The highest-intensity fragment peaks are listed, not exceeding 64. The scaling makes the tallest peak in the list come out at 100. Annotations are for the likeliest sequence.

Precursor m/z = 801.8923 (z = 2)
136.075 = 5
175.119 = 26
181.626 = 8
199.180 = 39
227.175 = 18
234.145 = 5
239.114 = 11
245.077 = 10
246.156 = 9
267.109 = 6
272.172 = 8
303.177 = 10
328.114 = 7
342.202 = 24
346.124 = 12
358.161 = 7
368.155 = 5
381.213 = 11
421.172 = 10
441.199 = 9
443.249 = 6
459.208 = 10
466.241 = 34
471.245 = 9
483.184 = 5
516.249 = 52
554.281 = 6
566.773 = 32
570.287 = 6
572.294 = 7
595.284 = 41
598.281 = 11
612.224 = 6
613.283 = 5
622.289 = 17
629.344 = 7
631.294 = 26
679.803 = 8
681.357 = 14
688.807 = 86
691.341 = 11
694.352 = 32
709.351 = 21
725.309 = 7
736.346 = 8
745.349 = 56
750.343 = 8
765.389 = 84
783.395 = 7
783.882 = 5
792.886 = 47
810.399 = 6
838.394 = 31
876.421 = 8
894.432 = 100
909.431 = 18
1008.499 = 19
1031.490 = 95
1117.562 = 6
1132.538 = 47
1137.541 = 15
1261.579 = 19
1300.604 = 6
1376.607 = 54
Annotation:
* 175.119 = y1 +R
* 303.177 = y2 +Q
* 466.241 = y3 +Y
* 595.284 = y4 +E
* 694.352 = y5 +V
* 765.389 = y6 +A
* 894.432 = y7 +E
* 1031.490 = y8 +H
* 516.249 = y8^2
* 1132.538 = y9 +T
* 566.773 = y9^2
* 1261.579 = y10 +E
* 631.294 = y10^2
* 1376.607 = y11 +D
* 688.807 = y11^2
* 745.349 = y12^2 +L
* 227.175 = b2 +IL
* 342.202 = b3 +D
* 471.245 = b4 +E
* 572.294 = b5 +T
* 709.351 = b6 +H
* 838.394 = b7 +E
* 909.431 = b8 +A
* 1008.499 = b9 +V
* 1137.541 = b10 +E
* 1300.604 = b11 +Y
* 876.421 = y7-H2O
* 622.289 = y10-H2O^2
* 679.803 = y11-H2O^2
* 736.346 = y12-H2O^2
* 554.281 = b5-H2O
* 691.341 = b6-H2O
* 199.180 = a2
* 443.249 = a4
* 681.357 = a6
* 810.399 = a7
* 792.886 = precursor-H2O^2
* 239.114 = internal TH
* 245.077 = internal DE
* 267.109 = internal HE
* 328.114 = internal DET-H2O
* 346.124 = internal DET
* 358.161 = internal LDE
* 368.155 = internal ETH
* 421.172 = internal EYQ
* 459.208 = internal LDET
* 483.184 = internal DETH
* 136.075 = imm Y
Best candidate: ILDETHEAVEYQR
Confidence: 0.99
PTMs: none | Theoretical neutral mass: 1601.7686 Da | Intensity explained: 91% | Measured neutral mass: 1601.770 Da | Residues the ladder does not order: none

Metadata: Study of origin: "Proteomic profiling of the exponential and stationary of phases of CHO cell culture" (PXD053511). Species of origin: Cricetulus griseus. Recorded for this sample: strain: CHO-K1GS (non-antibody producing); material: cell pellet; medium: CD FortiCHO with 4 mM L-glutamine; treatment: cycloheximide before harvest; dose: 100 µg/ml for 5 min; time: 96 h (exponential phase). The digestion used trypsin. Tandem mass spectra were obtained on Orbitrap Eclipse by means of HCD fragmentation.